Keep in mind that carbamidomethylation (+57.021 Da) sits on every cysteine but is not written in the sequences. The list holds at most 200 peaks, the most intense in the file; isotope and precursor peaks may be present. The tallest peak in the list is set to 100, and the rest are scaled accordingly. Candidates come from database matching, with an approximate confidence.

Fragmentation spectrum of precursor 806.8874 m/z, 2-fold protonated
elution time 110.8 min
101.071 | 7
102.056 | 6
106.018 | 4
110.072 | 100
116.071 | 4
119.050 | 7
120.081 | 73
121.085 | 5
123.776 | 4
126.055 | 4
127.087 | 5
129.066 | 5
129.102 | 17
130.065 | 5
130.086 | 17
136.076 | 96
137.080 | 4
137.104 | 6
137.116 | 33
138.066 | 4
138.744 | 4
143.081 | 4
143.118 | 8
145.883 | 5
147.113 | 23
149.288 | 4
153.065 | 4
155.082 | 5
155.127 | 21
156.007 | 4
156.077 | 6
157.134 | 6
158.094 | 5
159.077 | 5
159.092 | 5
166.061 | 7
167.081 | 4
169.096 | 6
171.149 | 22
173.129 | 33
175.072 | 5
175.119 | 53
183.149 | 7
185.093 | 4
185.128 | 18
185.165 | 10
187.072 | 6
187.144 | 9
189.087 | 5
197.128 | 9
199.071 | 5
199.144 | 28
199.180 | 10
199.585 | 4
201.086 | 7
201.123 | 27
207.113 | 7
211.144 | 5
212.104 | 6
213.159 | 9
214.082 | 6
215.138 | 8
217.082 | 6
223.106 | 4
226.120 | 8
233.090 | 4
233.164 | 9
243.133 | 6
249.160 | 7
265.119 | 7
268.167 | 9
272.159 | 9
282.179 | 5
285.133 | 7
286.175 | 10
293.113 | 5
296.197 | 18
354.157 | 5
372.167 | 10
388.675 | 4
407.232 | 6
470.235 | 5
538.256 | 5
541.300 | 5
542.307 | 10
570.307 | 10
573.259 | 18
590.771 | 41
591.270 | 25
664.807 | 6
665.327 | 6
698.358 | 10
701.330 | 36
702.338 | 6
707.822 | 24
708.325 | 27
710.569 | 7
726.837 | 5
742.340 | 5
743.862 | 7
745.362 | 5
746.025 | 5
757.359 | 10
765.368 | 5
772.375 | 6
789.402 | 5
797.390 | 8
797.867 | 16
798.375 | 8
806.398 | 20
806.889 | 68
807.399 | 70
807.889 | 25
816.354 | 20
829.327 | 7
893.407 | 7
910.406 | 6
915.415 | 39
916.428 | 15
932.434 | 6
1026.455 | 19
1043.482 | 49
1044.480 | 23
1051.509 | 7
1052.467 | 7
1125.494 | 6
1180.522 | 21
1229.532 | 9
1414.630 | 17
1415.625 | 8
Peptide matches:
1. VVSFHQVDYTFDR | good, 90%
Modified residues: none
Share of listed intensity explained: 52%
Bond coverage: 10 of 12
Protein's organism: Homo sapiens
Residues the ladder does not order: T10-D12
Ion assignments: Q immonium (101.071); H immonium (110.072); F immonium (120.081); F immonium 13C (121.085); Y immonium (136.076); Y immonium 13C (137.080); y1-NH3 (158.094); a2 (171.149); y1 (175.119); b2 (199.144); internal YT (265.119); b3-H2O (268.167); internal FH (285.133); b3 (286.175); internal SFH-H2O (354.157); internal SFH (372.167); y4 (538.256); a5 (542.307); b5 (570.307); y9^2+ (590.771); y9^2+ 13C (591.270); b6 (698.358); y5 (701.330); y5 13C (702.338); y11^2+ (707.822); y11^2+ 13C (708.325); y12^2+ (757.359); prec^2+ (806.889); y6 (816.354); y7 (915.415); y8-NH3 (1026.455); y8 (1043.482); y8 13C (1044.480); y9 (1180.522); y11 (1414.630); y11 13C (1415.625)

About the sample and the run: The biological source of the sample is Homo sapiens. The sample: material: formalin-fixed paraffin-embedded tumor tissue; clinical group: diffuse large B-cell lymphoma; mixed: patient tumor and super-SILAC cell line standard; extract: tryptic peptides, strong anion exchange fractionation. For these spectra the fragmentation method was HCD.